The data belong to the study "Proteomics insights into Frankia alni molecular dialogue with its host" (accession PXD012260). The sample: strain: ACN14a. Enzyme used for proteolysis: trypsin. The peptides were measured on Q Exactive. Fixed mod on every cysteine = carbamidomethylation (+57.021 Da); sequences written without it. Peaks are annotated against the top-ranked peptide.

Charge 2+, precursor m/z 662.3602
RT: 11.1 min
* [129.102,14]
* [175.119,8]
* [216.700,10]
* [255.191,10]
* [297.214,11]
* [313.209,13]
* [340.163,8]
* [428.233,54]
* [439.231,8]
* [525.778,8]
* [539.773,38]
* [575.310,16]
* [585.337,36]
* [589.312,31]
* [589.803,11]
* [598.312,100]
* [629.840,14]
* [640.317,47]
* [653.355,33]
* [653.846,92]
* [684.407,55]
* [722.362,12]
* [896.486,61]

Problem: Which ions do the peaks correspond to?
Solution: 585.337 [y5]; 684.407 [y6]; 896.486 [y8]; 313.209 [b2]; 428.233 [b3]; 640.317 [b5]; 539.773 [b9++]; 589.312 [b10++]; 129.102 [y1-H2O]; 575.310 [y10-H2O++]; 722.362 [b6-NH3]; 653.355 [p-H2O++]; 653.846 [p-NH3++]; 340.163 [internal-PNQ]; 439.231 [internal-VPNQ]

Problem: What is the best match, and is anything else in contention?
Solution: RRDPDVPNQVK
Confidence: 0.99
Other possibilities: none

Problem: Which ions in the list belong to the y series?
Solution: y5, y6 and y8.

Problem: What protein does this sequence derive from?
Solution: Ribose-phosphate pyrophosphokinase (prs, Q0RCC1), residues 201 to 211.

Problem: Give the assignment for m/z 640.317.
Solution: m/z 640.317 corresponds to b5, i.e. the first 5 residues (RRDPD), charge 1+.

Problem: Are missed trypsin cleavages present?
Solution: Number missed: 2, directly after R1 and R2.